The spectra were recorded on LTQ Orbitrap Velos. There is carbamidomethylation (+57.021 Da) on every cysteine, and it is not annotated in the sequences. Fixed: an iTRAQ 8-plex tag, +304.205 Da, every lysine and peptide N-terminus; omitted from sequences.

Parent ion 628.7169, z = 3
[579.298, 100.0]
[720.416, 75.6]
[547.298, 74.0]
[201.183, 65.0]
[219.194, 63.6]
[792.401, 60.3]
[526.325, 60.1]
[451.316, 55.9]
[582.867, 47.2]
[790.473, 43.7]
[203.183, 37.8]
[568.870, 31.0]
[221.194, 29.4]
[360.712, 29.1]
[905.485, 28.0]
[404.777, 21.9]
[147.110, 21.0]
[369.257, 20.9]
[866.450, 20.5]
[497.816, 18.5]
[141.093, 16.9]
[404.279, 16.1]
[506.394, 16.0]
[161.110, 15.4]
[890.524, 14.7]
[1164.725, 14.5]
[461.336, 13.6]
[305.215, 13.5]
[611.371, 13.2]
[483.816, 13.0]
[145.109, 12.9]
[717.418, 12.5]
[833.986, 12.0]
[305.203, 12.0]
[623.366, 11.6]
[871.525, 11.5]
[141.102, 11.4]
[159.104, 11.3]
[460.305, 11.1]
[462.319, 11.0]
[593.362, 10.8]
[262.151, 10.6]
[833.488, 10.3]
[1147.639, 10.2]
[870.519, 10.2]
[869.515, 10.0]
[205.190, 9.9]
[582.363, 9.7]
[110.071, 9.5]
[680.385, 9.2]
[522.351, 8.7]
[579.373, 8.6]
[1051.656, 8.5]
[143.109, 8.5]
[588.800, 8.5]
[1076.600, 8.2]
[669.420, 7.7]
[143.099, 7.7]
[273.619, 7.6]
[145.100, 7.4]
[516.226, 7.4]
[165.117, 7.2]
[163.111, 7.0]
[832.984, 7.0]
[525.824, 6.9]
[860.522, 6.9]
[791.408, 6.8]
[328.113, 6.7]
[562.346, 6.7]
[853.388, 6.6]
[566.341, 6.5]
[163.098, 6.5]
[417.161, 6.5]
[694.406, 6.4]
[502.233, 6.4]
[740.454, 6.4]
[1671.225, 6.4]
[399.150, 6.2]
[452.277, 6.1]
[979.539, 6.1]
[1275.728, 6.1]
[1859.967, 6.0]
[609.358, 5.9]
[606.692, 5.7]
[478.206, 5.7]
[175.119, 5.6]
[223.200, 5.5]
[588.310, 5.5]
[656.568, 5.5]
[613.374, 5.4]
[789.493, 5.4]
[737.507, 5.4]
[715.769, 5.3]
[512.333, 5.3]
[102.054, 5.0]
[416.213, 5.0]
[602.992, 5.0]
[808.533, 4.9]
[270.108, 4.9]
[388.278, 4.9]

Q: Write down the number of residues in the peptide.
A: Length: 9 residues.

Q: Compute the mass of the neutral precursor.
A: A neutral mass of 1883.129 Da follows from (m/z − 1.00728) × 3.

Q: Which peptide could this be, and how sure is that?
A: KAWGLPGDK (99%)

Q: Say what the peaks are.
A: 270.108 is int. PGD, 305.215 is cleaved tag, 360.712 is y4++, 369.257 is b1++, 404.777 is b2++, 451.316 is y1, 497.816 is b3++, 526.325 is b4++, 566.341 is y2, 582.867 is b5++, 623.366 is y3, 717.418 is b8++, 720.416 is y4, 737.507 is b1, 808.533 is b2, 833.488 is y5, 890.524 is y6, 1051.656 is b4, 1076.600 is y7, 1147.639 is y8, 1164.725 is b5

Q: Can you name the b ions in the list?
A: b1, b2, b3, b4, b5 and b8.

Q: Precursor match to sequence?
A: Referenced to the computed m/z of 628.7205, the error is -5.7 ppm.